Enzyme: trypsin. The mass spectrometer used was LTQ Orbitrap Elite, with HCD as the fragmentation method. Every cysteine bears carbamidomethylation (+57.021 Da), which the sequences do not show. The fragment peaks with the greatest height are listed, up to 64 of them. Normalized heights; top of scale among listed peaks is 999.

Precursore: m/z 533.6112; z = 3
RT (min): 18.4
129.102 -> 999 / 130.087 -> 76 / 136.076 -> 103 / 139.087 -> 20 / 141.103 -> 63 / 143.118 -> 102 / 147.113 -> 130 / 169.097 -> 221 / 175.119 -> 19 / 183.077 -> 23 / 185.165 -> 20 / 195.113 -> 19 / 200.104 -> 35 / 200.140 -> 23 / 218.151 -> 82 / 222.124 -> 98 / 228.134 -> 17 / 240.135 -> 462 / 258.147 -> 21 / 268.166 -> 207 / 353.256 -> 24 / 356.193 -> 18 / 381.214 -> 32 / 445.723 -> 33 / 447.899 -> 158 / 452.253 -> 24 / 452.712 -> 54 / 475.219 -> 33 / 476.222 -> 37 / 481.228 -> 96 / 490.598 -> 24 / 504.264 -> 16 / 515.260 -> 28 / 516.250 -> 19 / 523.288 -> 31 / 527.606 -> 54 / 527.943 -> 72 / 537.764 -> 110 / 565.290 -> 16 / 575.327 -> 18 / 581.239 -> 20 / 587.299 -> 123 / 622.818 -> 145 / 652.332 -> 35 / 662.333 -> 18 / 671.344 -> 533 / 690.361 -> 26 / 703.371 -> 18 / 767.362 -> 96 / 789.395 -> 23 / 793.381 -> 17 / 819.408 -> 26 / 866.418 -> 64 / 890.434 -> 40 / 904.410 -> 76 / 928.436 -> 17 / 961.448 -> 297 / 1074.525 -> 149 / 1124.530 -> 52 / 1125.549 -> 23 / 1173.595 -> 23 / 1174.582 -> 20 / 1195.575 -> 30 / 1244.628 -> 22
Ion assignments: y1 = 147.113 | y2 = 218.151 | y3 = 381.214 | y4 = 452.253 | y5 = 523.288 | y6 = 652.332 | y7 = 767.362 | y8 = 904.410 | y8++ = 452.712 | y9 = 961.448 | y9++ = 481.228 | y10 = 1074.525 | y10++ = 537.764 | y11 = 1173.595 | y11++ = 587.299 | y12 = 1244.628 | y12++ = 622.818 | y13++ = 671.344 | y13+++ = 447.899 | y14+++ = 490.598 | b2 = 258.147 | y1-H2O = 129.102 | y1-NH3 = 130.087 | y2-H2O = 200.140 | y13-H2O++ = 662.333 | b2-H2O = 240.135 | b3-H2O++ = 169.097 | b11-H2O++ = 565.290 | precursor-H2O+++ = 527.606 | internal PAV = 268.166 | internal PAVLGH = 575.327 | imm. Y = 136.076 | precursor-H2O+++ iso1 = 527.943
Call: EKPAVLGHDEAAYAK [99%]
Modifications: none; Theoretical neutral mass: 1597.8100 Da; Share of listed intensity explained: 82%; Bond coverage: 14 of 14; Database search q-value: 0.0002; Neutral mass: 1597.812 Da; Order not shown by the fragments: none